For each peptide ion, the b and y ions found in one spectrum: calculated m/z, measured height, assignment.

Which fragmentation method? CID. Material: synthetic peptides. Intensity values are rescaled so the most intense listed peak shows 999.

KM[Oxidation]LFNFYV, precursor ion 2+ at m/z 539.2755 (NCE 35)
960.465 [356] b7+
949.449 [1] y7+
802.413 [15] y6+
797.401 [640] b6+
689.329 [31] y5+
650.333 [85] b5+
480.736 [999] b7++
428.218 [67] y3+
399.204 [97] b6++
389.222 [41] b3+
281.150 [263] y2+
276.138 [18] b2+

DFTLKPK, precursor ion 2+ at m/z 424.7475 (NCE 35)
733.461 [2] y6+
702.382 [23] b6+
605.329 [14] b5+
586.392 [999] y5+
485.345 [311] y4+
477.234 [27] b4+
372.261 [136] y3+
367.234 [394] y6++
364.150 [146] b3+
293.700 [50] y5++
263.103 [275] b2+
244.166 [115] y2+
147.113 [10] y1+

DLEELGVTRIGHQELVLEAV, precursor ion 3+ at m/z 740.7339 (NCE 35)
1577.792 [3] b14+
1563.885 [1] y14+
1448.749 [8] b13+
1363.769 [9] y12+
1320.691 [1] b12+
1207.668 [8] y11+
1183.632 [4] b11+
1126.610 [13] b10+
1094.584 [13] y10+
1053.084 [158] y19++
1052.058 [870] b19++
1037.563 [48] y9+
1016.539 [999] b18++
1013.526 [24] b9+
996.542 [83] y18++
952.018 [231] b17++
932.020 [63] y17++
900.504 [31] y8+
895.476 [468] b16++
857.425 [51] b8+
810.957 [171] y15++
789.400 [56] b14++
782.446 [38] y14++
772.445 [45] y7+
756.377 [33] b7+
732.912 [27] y13++
724.878 [195] b13++
682.388 [474] y12++
660.849 [38] b12++
657.309 [61] b6+
643.403 [73] y6+
604.338 [61] y11++
600.288 [51] b5+
592.320 [24] b11++
530.318 [65] y5+
519.285 [27] y9++
507.267 [22] b9++
487.203 [15] b4+
431.250 [44] y4+
358.161 [22] b3+
318.166 [33] y3+
229.118 [39] b2+

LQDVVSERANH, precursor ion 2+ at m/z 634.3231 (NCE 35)
1154.555 [6] y10+
1112.569 [541] b10+
1026.496 [680] y9+
998.527 [145] b9+
927.489 [96] b8+
911.469 [302] y8+
812.401 [904] y7+
771.388 [36] b7+
713.333 [999] y6+
642.346 [7] b6+
626.300 [617] y5+
577.781 [105] y10++
556.788 [46] b10++
555.314 [113] b5+
513.752 [352] y9++
497.258 [221] y4+
464.248 [13] b8++
456.245 [370] b4+
456.238 [370] y8++
406.704 [36] y7++
357.177 [482] b3+
357.170 [482] y6++
341.157 [57] y3+
270.120 [58] y2+
242.150 [242] b2+

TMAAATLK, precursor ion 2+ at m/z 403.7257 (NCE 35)
705.396 [21] y7+
660.339 [7] b7+
574.356 [999] y6+
547.254 [4] b6+
503.319 [78] y5+
446.207 [4] b5+
432.282 [25] y4+
375.170 [18] b4+
361.245 [11] y3+
353.202 [20] y7++
304.133 [54] b3+
287.682 [3] y6++
260.197 [19] y2+
252.163 [1] y5++
233.095 [297] b2+
147.113 [9] y1+

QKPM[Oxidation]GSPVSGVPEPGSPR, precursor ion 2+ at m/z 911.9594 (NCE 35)
1648.800 [1] b17+
1566.758 [154] y16+
1551.747 [10] b16+
1469.705 [8] y15+
1322.670 [47] y14+
1310.641 [95] b13+
1265.648 [26] y13+
1181.598 [5] b12+
1178.616 [264] y12+
1084.546 [88] b11+
1081.564 [11] y11+
985.477 [15] b10+
982.495 [118] y10+
928.456 [5] b9+
895.463 [101] y9+
847.930 [52] y17++
841.424 [12] b8+
838.442 [32] y8+
783.883 [999] y16++
742.355 [14] b7+
739.373 [560] y7+
735.356 [5] y15++
704.350 [5] b14++
645.302 [10] b6+
642.321 [12] y6+
633.328 [2] y13++
591.303 [1] b12++
589.812 [3] y12++
558.270 [5] b5+
542.776 [1] b11++
541.285 [8] y11++
513.278 [445] y5+
501.249 [3] b4+
493.242 [2] b10++
448.235 [2] y9++
416.225 [6] y4+
359.204 [10] y3+
354.214 [4] b3+
272.172 [14] y2+

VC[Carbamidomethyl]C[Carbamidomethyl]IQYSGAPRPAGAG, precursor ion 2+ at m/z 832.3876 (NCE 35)
1517.699 [2] b14+
1460.677 [5] b13+
1404.669 [93] y14+
1389.640 [1] b12+
1292.587 [103] b11+
1244.638 [76] y13+
1136.486 [9] b10+
1131.554 [243] y12+
1039.434 [577] b9+
1003.496 [346] y11+
968.396 [78] b8+
911.375 [91] b7+
840.432 [347] y10+
824.343 [53] b6+
794.872 [247] b15++
782.853 [67] y15++
759.353 [57] b14++
753.400 [320] y9+
730.842 [104] b13++
702.838 [76] y14++
696.379 [170] y8+
695.324 [10] b12++
661.280 [101] b5+
646.797 [14] b11++
625.342 [999] y7+
566.281 [20] y12++
533.221 [54] b4+
528.289 [22] y6+
502.251 [3] y11++
420.137 [65] b3+
377.204 [3] y9++
372.188 [53] y5+
275.135 [3] y4+
260.106 [20] b2+

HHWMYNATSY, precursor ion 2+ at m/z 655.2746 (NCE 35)
1172.483 [4] y9+
1128.468 [81] b9+
1041.436 [680] b8+
1035.424 [104] y8+
940.388 [555] b7+
869.351 [226] b6+
849.345 [51] y7+
755.308 [305] b5+
718.304 [171] y6+
592.245 [270] b4+
586.745 [25] y9++
564.738 [999] b9++
521.222 [593] b8++
470.698 [542] b7++
461.204 [54] b3+
441.198 [101] y4+
435.179 [101] b6++
378.158 [11] b5++
370.161 [185] y3+
275.125 [178] b2+
269.113 [475] y2+
182.081 [2] y1+

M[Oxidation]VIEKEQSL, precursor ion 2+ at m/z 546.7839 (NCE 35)
961.466 [74] b8+
945.525 [32] y8+
874.434 [459] b7+
846.457 [999] y7+
746.375 [95] b6+
733.373 [714] y6+
617.333 [38] b5+
604.330 [232] y5+
489.238 [193] b4+
481.237 [602] b8++
476.235 [24] y4+
473.266 [51] y8++
437.721 [114] b7++
423.732 [45] y7++
373.691 [5] b6++
367.190 [1] y6++
360.195 [577] b3+
347.193 [34] y3+
309.170 [1] b5++
247.111 [391] b2+
219.134 [679] y2+